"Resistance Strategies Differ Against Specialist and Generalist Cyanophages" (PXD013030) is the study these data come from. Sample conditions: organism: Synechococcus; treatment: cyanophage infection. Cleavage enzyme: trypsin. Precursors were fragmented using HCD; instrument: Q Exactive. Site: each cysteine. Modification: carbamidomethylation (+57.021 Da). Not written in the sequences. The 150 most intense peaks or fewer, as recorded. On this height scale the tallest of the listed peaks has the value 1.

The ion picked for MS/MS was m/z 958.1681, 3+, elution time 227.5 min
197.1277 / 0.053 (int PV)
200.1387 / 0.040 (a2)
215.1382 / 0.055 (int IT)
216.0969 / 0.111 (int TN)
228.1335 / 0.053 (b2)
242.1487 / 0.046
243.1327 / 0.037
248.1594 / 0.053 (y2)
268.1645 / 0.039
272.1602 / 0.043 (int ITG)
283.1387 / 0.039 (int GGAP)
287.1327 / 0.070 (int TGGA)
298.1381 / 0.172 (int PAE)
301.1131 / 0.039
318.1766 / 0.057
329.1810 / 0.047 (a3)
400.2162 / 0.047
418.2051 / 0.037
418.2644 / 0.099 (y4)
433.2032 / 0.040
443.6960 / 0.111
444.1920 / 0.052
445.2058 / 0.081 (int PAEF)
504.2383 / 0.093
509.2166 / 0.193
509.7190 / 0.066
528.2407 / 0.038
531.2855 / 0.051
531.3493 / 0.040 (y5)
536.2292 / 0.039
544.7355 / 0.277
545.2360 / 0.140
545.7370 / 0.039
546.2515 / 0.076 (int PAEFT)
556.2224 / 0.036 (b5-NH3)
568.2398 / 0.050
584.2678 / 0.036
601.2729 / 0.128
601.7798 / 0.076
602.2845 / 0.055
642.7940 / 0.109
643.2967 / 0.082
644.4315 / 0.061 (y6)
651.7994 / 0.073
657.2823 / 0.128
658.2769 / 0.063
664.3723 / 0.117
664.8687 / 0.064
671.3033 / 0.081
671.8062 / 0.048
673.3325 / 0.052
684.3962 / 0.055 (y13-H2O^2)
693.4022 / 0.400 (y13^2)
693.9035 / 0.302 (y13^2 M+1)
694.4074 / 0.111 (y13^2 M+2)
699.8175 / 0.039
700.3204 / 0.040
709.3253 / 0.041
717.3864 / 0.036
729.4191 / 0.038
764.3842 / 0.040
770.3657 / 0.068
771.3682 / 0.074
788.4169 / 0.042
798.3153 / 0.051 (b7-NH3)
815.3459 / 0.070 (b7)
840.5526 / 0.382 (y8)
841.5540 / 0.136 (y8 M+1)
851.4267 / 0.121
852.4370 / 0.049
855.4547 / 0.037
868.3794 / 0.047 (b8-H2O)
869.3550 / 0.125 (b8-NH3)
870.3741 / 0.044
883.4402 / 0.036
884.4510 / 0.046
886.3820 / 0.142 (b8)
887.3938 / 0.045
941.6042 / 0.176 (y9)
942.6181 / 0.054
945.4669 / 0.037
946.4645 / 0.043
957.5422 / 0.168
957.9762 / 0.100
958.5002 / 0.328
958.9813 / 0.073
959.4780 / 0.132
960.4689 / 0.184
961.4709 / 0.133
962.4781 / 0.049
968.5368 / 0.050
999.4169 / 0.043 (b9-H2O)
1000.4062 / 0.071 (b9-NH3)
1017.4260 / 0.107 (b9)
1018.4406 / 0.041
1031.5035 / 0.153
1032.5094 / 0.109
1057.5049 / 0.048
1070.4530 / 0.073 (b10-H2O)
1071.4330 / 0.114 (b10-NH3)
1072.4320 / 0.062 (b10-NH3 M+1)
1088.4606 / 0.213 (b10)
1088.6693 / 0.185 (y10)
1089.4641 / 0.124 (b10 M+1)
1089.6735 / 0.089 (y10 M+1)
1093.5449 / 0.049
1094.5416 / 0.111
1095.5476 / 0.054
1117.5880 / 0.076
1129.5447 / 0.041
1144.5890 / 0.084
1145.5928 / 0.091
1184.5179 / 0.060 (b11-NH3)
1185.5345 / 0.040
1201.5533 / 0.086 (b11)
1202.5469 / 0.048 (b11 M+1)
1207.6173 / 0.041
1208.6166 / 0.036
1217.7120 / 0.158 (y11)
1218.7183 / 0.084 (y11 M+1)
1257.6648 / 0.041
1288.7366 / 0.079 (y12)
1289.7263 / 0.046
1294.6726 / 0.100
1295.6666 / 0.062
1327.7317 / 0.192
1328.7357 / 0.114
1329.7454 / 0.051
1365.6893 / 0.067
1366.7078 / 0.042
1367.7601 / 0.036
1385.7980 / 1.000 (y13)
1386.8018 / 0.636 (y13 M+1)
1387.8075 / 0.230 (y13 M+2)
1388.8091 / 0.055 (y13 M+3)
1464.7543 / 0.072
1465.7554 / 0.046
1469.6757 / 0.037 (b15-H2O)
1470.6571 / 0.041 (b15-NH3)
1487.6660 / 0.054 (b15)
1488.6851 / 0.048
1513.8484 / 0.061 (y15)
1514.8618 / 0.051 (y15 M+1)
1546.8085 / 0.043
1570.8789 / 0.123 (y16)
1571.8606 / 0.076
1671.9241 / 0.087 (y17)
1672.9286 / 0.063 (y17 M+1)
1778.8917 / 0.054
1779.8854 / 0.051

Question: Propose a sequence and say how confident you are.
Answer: QVEDTNQAMAITGGAPAEFTPVLLGITK, 90%

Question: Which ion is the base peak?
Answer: The peak at m/z 1385.7980 comes from y13, that is, the last 13 residues (PAEFTPVLLGITK), charge 1+.